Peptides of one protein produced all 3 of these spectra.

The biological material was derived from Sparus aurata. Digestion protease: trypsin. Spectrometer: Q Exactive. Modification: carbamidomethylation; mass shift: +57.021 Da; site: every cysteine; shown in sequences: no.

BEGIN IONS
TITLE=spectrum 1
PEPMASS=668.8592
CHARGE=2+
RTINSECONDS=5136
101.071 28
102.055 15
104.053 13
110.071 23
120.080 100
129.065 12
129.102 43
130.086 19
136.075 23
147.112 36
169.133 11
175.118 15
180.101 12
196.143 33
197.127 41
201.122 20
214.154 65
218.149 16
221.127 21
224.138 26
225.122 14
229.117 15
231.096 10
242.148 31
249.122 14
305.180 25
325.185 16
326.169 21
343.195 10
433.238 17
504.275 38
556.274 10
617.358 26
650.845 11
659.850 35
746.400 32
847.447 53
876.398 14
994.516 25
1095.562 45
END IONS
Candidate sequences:
1) QLTFTEIAQSAK (confidence 0.99)
Peaks accounted for: imm(F) = 120.080; a2 = 214.154; y8 = 847.447; y10 = 1095.562; y1-H2O = 129.102; y5 = 504.275; y1 = 147.112; precursor-H2O 2+ = 659.850; y7 = 746.400; b2 = 242.148; a1 = 101.071; b2-H2O = 224.138; y6 = 617.358; y3 = 305.180; y9 = 994.516; internal-TF-CO = 221.127; b3-NH3 = 326.169; y2-NH3 = 201.122; y1-NH3 = 130.086; y4 = 433.238; y2 = 218.149; b3-H2O = 325.185; imm(E) = 102.055; b2-NH3 = 225.122; internal-TF = 249.122; b3 = 343.195; internal-TE = 231.096

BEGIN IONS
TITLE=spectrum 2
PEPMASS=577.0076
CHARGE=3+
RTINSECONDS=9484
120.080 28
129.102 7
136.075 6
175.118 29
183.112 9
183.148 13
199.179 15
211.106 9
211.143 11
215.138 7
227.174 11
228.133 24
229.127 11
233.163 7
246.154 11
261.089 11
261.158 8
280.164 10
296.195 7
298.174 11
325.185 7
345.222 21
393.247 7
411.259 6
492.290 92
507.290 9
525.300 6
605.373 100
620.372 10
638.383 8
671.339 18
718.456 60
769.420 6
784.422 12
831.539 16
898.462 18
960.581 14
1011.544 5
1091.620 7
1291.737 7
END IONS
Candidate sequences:
1) INPLSLMEIILFVAR (confidence 0.99)
Peaks accounted for: y5 = 605.373; y4 = 492.290; y6 = 718.456; y1 = 175.118; imm(F) = 120.080; b2 = 228.133; y3 = 345.222; internal-PLSLME = 671.339; b8 = 898.462; y7 = 831.539; internal-II-CO = 199.179; y8 = 960.581; internal-PL-CO = 183.148; internal-PL = 211.143; y2-NH3 = 229.127; internal-PLS = 298.174; internal-ME = 261.089; internal-II = 227.174; y2 = 246.154; b6-H2O = 620.372; internal-PLS-H2O = 280.164; b5-H2O = 507.290; b2-NH3 = 211.106; b6 = 638.383; internal-LF = 261.158; b3 = 325.185; internal-LF-CO = 233.163; y11 = 1291.737; y9 = 1091.620; b5 = 525.300; b7 = 769.420; internal-PLSL = 411.259; b9 = 1011.544

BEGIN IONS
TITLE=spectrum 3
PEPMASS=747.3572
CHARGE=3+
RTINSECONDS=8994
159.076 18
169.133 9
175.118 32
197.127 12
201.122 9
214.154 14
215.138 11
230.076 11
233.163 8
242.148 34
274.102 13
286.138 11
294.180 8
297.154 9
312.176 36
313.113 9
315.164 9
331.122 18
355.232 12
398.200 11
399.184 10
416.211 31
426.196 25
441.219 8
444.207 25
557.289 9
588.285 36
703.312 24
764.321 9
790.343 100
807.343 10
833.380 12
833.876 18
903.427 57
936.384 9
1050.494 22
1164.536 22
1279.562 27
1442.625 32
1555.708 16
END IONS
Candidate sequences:
1) TGDGLIQLYDNFLSDFEHR (confidence 0.99)
Peaks accounted for: y6 = 790.343; y7 = 903.427; y2 = 312.176; y4 = 588.285; internal-IQ = 242.148; y11 = 1442.625; y1 = 175.118; a5 = 416.211; y10 = 1279.562; b5-H2O = 426.196; b5 = 444.207; y5 = 703.312; y9 = 1164.536; y8 = 1050.494; b2 = 159.076; y13-NH3 2+ = 833.876; b4 = 331.122; y12 = 1555.708; internal-IQ-CO = 214.154; b3 = 274.102; y13-H2O 2+ = 833.380; internal-LIQ = 355.232; internal-DGL = 286.138; internal-DN = 230.076; internal-LS = 201.122; b4-H2O = 313.113; b6 = 557.289; y3 = 441.219

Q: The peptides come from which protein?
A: 26S proteasome non-ATPase regulatory subunit 13 (PSMD13, A0A671WTY6).

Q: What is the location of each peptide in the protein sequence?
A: TGDGLIQLYDNFLSDFEHR (54-72), INPLSLMEIILFVAR (73-87), QLTFTEIAQSAK (292-303).

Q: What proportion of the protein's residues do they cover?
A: 46 of 409 residues covered (11%).